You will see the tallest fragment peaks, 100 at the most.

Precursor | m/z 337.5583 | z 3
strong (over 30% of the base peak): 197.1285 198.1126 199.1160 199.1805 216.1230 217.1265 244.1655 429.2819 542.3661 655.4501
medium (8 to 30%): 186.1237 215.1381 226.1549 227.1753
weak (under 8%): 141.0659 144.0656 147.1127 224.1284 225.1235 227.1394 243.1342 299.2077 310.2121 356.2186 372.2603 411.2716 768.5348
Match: ELILLGKPK 99%
Modified residues: none; Molecular formula: C48H87N11O12; Mass error: -0.5 ppm; Protein match: Transcription factor A, mitochondrial (Tfam, P40630); Position in protein: 147-155; Protein's organism: Mus musculus; Measured neutral mass: 1009.653 Da
What each peak is:
542.3661 y5
429.2819 y4
199.1805 int LI-CO
244.1655 y2
655.4501 y6
227.1753 int LI
186.1237 int GK
226.1549 y2-H2O
215.1381 a2
299.2077 int LGK
411.2716 y4-H2O
225.1235 b2-H2O
372.2603 y3
147.1127 y1
768.5348 y7
243.1342 b2
227.1394 y2-NH3
356.2186 b3

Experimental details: Material from Mus musculus was analysed. Sample details: material: RNA pull-down eluate from differentiated neuronal cell lysate; extract: desthiobiotinylated RNA affinity purification. The digesting enzyme was trypsin. Measurements were performed with Q Exactive HF as the instrument. Where isotope peaks gave a fragment's charge, it was converted to its singly charged m/z.